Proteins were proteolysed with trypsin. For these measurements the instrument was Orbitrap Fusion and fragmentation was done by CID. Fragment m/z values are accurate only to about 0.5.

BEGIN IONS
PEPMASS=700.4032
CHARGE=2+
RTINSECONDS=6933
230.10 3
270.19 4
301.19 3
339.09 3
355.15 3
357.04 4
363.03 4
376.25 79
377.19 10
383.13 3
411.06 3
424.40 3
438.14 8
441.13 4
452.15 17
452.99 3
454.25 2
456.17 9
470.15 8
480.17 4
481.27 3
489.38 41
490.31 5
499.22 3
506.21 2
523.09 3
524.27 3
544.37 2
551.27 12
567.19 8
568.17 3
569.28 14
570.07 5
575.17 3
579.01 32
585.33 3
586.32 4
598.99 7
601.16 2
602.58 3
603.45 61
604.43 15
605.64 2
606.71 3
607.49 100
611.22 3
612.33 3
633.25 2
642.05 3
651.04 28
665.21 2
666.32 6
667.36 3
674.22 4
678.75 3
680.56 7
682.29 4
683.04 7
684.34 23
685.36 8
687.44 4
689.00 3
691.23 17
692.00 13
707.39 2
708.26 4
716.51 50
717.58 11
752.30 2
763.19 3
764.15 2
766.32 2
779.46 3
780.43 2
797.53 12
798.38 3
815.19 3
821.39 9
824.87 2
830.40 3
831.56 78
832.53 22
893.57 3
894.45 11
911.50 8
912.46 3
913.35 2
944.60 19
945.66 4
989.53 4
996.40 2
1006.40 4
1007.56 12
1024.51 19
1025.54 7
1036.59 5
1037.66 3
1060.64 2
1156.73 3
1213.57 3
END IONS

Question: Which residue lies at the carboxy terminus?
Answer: Lysine (K)

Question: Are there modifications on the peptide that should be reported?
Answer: Yes, the following: a TMT 6/10/11-plex tag on K11.

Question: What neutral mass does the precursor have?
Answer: 1398.792 Da, from (m/z − 1.00728) × 2.

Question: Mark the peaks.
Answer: y9(2+) 607.49; y1 376.25; y5 831.56; y3 603.45; y4 716.51; y2 489.38; y8(2+) 579.01; y10(2+) 651.04; b7 684.34; y5 13C 832.53; y6 944.60; b10 1024.51; precursor-H2O(2+) 691.23; y3 13C 604.43; b6 569.28; b6-H2O 551.27; b8 797.53; b10-NH3 1007.56; y4 13C 717.58; b9-NH3 894.45; y1 13C 377.19; b5 456.17; b5-H2O 438.14; b7 13C 685.36; b9 911.50; b10 13C 1025.54; b7-H2O 666.32; y2 13C 490.31; y6 13C 945.66; b8-H2O 779.46; b7-H2O 13C 667.36; y8 1156.73; b9 13C 912.46; b8 13C 798.38; b8-H2O 13C 780.43

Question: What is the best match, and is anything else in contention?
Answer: VSGPDLDLNLK[TMT6plex]
Estimated probability: 99%

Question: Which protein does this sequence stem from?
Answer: Neuroblast differentiation-associated protein AHNAK (AHNAK, Q09666), residues 5297 to 5307.

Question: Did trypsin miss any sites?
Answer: None.